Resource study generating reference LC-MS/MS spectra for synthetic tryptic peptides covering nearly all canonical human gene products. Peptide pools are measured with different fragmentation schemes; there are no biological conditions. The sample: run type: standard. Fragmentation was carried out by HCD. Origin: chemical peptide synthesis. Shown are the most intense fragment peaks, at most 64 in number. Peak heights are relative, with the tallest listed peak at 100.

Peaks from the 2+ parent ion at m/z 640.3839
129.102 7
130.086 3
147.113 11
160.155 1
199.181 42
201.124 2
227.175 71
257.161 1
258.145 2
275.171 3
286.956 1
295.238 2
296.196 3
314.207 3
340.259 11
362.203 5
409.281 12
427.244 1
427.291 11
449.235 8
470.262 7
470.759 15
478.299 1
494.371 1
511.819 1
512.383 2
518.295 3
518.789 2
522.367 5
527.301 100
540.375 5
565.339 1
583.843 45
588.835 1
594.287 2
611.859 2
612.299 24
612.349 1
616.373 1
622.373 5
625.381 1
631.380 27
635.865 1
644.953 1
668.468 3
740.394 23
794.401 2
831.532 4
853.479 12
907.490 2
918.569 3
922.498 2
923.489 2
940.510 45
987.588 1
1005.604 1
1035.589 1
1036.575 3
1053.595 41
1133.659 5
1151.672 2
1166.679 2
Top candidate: ILISLKYSSQK
Chance of being right: 0.99
Mass error: -1.2 ppm
Share of listed intensity explained: 94%
Neutral mass: 1278.753 Da
Marked peaks:
mz,ion
129.102,y1-H2O
130.086,y1-NH3
147.113,y1
199.181,a2
201.124,IS internal
227.175,b2
257.161,y2-H2O
258.145,y2-NH3
275.171,y2
296.196,LIS-H2O internal
314.207,LIS internal
340.259,b3
362.203,y3
409.281,b4-H2O
427.244,y7 2+
427.291,b4
449.235,y4
470.759,y8 2+
512.383,a5
518.295,y9-H2O 2+
518.789,y9-NH3 2+
522.367,b5-H2O
527.301,y9 2+
540.375,b5
583.843,y10 2+
594.287,y5-H2O
612.299,y5
631.380,p-H2O 2+
668.468,b6
740.394,y6
831.532,b7
853.479,y7
918.569,b8
922.498,y8-H2O
923.489,y8-NH3
940.510,y8
987.588,b9-H2O
1005.604,b9
1035.589,y9-H2O
1036.575,y9-NH3
1053.595,y9
1133.659,b10
1166.679,y10